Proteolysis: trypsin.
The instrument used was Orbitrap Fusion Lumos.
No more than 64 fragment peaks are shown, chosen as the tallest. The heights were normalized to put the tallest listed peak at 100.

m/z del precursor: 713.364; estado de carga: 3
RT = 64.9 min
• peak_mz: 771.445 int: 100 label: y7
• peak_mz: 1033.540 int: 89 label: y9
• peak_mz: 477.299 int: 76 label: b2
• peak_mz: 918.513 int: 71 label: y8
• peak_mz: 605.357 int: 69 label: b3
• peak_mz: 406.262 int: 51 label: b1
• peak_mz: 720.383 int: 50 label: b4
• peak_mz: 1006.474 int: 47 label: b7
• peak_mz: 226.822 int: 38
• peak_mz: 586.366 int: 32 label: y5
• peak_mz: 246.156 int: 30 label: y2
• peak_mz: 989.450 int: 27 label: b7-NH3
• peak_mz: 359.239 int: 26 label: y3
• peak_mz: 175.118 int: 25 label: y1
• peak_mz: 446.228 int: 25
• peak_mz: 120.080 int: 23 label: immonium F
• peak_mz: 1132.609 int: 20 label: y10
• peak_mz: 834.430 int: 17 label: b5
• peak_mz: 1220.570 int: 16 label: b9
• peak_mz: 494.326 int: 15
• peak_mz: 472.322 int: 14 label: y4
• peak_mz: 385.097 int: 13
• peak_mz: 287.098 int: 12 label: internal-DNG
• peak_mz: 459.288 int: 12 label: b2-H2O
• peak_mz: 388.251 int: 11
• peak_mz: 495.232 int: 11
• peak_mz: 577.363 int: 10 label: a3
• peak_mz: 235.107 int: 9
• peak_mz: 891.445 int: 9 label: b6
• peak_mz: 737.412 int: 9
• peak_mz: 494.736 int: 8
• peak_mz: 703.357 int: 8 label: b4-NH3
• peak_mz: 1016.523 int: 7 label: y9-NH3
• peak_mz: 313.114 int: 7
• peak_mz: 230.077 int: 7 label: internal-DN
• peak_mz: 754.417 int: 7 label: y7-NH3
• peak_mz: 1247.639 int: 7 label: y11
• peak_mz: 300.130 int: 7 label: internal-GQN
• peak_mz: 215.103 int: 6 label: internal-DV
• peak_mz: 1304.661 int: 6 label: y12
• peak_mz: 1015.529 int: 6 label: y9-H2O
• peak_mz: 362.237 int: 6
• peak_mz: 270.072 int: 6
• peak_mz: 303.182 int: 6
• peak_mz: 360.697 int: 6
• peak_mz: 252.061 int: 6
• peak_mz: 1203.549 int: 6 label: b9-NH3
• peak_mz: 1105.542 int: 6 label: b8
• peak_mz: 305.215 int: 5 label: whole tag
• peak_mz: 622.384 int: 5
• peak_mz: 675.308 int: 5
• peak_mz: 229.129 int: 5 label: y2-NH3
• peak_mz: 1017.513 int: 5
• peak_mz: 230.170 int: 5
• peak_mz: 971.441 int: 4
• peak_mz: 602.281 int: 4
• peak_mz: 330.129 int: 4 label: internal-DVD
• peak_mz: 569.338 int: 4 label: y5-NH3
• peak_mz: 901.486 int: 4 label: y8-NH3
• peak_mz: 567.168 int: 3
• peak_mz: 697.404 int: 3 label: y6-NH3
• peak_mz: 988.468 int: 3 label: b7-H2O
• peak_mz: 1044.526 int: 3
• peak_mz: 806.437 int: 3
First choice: (tmtpro)-TAQDNGDVDFGQNLIAR
P(correct): 99%
Alternative assignments: none in contention
Elemental formula: C84[13C]7H145N25[15N]2O32; Calculated mass: 2137.0724 Da; Explained intensity: 81%; Residues the ladder does not order: G11-Q12